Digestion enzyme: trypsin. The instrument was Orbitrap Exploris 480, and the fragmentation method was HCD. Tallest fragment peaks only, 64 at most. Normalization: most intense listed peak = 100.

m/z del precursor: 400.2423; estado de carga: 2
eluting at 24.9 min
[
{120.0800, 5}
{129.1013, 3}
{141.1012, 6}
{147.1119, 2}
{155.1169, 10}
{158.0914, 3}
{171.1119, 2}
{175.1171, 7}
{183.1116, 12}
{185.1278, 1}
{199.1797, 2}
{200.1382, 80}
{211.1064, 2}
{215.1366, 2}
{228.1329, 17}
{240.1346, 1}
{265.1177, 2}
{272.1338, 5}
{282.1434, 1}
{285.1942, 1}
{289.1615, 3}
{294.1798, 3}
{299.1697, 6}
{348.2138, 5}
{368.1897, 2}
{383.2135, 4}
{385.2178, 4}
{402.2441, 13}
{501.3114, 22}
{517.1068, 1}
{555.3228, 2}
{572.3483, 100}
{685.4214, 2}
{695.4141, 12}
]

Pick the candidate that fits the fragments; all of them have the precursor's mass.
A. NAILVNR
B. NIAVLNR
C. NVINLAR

Answer: B
Matched b and y ions stand at 4 for A, 7 for B and 1 for C.

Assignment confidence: confident, 98%
Labelled peaks: 158.0914 (y1-17); 171.1119 (int AV); 175.1171 (y1); 185.1278 (int IA); 200.1382 (a2); 211.1064 (b2-17); 228.1329 (b2); 272.1338 (y2-17); 282.1434 (b3-17); 289.1615 (y2); 299.1697 (b3); 385.2178 (y3-17); 402.2441 (y3); 501.3114 (y4); 555.3228 (y5-17); 572.3483 (y5)